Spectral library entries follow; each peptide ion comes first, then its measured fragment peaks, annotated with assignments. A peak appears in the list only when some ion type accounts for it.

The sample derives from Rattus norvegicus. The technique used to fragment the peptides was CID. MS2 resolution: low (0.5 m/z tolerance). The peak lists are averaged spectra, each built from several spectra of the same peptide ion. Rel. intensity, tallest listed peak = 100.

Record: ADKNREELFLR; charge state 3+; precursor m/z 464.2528
677.50 = 5.5 = y5+
660.60 = 12.0 = y10++
603.10 = 54.7 = y9++
549.50 = 5.3 = y4+ 13C
548.40 = 16.8 = y4+
539.00 = 68.4 = y8++
458.50 = 36.4 = precursor-H2O+++
440.80 = 38.5 = y10+++
436.20 = 5.8 = y3+ 13C
435.20 = 27.8 = y3+
422.50 = 12.1 = b7++
402.60 = 100.0 = y9+++
288.30 = 4.7 = y2+
175.20 = 4.2 = y1+
ID confidence: 99%

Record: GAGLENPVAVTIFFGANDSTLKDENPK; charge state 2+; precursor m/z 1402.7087
1996.90 = 28.9 = y18+ 13C
1995.90 = 30.3 = y18+
1897.90 = 84.9 = y17+ 13C
1896.80 = 99.0 = y17+
1880.80 = 15.2 = y17-NH3+ 13C
1879.80 = 18.5 = y17-NH3+
1796.80 = 27.7 = y16+ 13C
1795.80 = 30.0 = y16+
1774.70 = 20.9 = b18+ 13C
1773.60 = 21.4 = b18+
1683.70 = 84.4 = y15+ 13C
1682.70 = 100.0 = y15+
1666.60 = 9.8 = y15-NH3+ 13C
1665.70 = 17.0 = y15-NH3+
1536.60 = 38.1 = y14+ 13C
1535.70 = 48.9 = y14+
1389.60 = 31.1 = y13+ 13C
1388.50 = 60.3 = y13+
1370.50 = 22.8 = y13-H2O+
1338.90 = 33.4 = y25++
1332.70 = 13.3 = y12+ 13C
1331.50 = 17.0 = y12+
1269.70 = 10.2 = b13+
1261.60 = 15.0 = y11+ 13C
1260.50 = 20.5 = y11+
1243.60 = 8.3 = y11-NH3+
1189.40 = 35.5 = y22++
1146.60 = 19.8 = y10+
1132.30 = 49.8 = y21++
1122.60 = 11.7 = b12+
1104.50 = 15.0 = b12-H2O+
1032.50 = 42.1 = y9+ 13C
1031.50 = 88.7 = y9+
909.40 = 11.4 = b10+ 13C
908.50 = 23.7 = b10+
891.50 = 19.3 = b10-NH3+
890.50 = 9.2 = b10-H2O+
730.40 = 11.7 = y6+
602.30 = 16.7 = y5+
487.30 = 16.6 = y4+
ID confidence: 99%

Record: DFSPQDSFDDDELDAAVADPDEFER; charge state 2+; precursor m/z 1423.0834
1939.60 = 15.7 = b18+ 13C
1938.60 = 20.1 = b18+
1922.70 = 5.4 = y17+ 13C
1921.60 = 14.5 = y17+
1868.60 = 21.4 = b17+ 13C
1867.50 = 28.3 = b17+
1849.70 = 16.7 = b17-H2O+
1806.80 = 7.0 = y16+
1769.40 = 15.2 = b16+ 13C
1768.50 = 24.4 = b16+
1698.60 = 6.8 = b15+ 13C
1697.40 = 9.7 = b15+
1680.40 = 5.0 = b15-H2O+ 13C
1679.40 = 4.5 = b15-H2O+
1627.40 = 6.1 = b14+ 13C
1626.40 = 11.0 = b14+
1608.50 = 5.2 = b14-H2O+
1576.60 = 4.7 = y14+
1511.60 = 5.9 = b13+
1493.50 = 5.0 = b13-H2O+
1398.40 = 4.6 = b12+
1335.50 = 9.6 = y12+ 13C
1334.50 = 13.5 = y12+
1292.10 = 14.5 = y23++
1269.20 = 5.5 = b11+
1248.80 = 47.6 = y22++
1220.40 = 8.8 = y11+ 13C
1219.50 = 16.1 = y11+
1154.40 = 3.5 = b10+
1149.50 = 10.7 = y10+ 13C
1148.50 = 24.5 = y10+
1078.40 = 22.5 = y9+ 13C
1077.50 = 54.2 = y9+
979.30 = 18.8 = y8+ 13C
978.40 = 50.3 = y8+
908.40 = 12.1 = y7+ 13C
907.40 = 39.1 = y7+
793.40 = 28.2 = y6+ 13C
792.40 = 100.0 = y6+
690.30 = 4.3 = b6+
580.30 = 14.9 = y4+
ID confidence: 99%